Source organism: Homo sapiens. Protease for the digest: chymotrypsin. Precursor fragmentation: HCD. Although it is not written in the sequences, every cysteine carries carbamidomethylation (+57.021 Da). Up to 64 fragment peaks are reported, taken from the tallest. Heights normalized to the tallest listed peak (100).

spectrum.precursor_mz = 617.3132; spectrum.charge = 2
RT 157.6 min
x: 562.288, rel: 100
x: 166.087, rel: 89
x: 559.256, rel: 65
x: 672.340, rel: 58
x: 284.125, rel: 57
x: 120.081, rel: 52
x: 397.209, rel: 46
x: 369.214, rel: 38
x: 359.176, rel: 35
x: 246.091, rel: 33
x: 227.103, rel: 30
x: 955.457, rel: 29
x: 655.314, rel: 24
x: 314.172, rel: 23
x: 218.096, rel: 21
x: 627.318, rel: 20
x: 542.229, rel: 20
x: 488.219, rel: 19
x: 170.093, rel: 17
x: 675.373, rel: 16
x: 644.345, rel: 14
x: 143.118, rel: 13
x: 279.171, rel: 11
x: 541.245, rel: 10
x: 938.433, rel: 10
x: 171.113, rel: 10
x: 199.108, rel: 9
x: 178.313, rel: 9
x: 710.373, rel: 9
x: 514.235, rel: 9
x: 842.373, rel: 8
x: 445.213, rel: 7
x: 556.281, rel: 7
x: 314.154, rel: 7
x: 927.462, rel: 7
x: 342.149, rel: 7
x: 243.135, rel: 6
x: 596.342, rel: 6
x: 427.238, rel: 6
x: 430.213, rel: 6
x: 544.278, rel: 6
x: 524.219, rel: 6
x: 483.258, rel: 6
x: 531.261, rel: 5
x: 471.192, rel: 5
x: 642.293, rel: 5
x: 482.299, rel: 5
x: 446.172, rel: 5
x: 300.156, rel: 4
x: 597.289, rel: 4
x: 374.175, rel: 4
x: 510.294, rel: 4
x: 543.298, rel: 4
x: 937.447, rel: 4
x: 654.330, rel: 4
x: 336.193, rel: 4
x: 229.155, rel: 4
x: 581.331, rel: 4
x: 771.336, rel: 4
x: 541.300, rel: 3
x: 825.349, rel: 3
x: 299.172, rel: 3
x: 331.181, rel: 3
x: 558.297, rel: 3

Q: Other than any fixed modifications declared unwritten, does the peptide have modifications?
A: No, nothing to report.

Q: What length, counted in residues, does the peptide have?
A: A total of 11 residues.

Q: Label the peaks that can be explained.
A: 166.087 (y1 +F); 279.171 (y2 +L); 336.193 (y3 +G); 562.288 (y5 +PE); 675.373 (y6 +L); 246.091 (b2 +NM); 359.176 (b3 +L); 488.219 (b4 +E); 559.256 (b5 +A); 672.340 (b6 +L); 955.457 (b9 +PEG); 544.278 (y5-H2O); 342.149 (b3-NH3); 471.192 (b4-NH3); 541.245 (b5-H2O); 542.229 (b5-NH3); 654.330 (b6-H2O); 655.314 (b6-NH3); 937.447 (b9-H2O); 938.433 (b9-NH3); 218.096 (a2); 331.181 (a3); 531.261 (a5); 644.345 (a6); 927.462 (a9); 143.118 (int. GL-CO); 171.113 (int. GL); 199.108 (int. PE-CO); 227.103 (int. PE); 243.135 (int. LE); 284.125 (int. PEG); 300.156 (int. EGL); 314.172 (int. LEA); 374.175 (int. MLE); 397.209 (int. LPEG); 445.213 (int. MLEA); 120.081 (imm F)

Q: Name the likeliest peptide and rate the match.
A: NMLEALPEGLF, confident

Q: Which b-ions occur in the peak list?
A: b2, b3, b4, b5, b6 and b9.

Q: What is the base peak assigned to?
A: The signal at m/z 562.288 is annotated y5: the last 5 residues (PEGLF), charge 1+.

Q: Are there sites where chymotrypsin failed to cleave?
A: The enzyme failed to cut after L3 and L10, giving a count of 2.

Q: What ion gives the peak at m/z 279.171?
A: The signal at m/z 279.171 corresponds to y2, namely the last 2 residues (LF), charge 1+.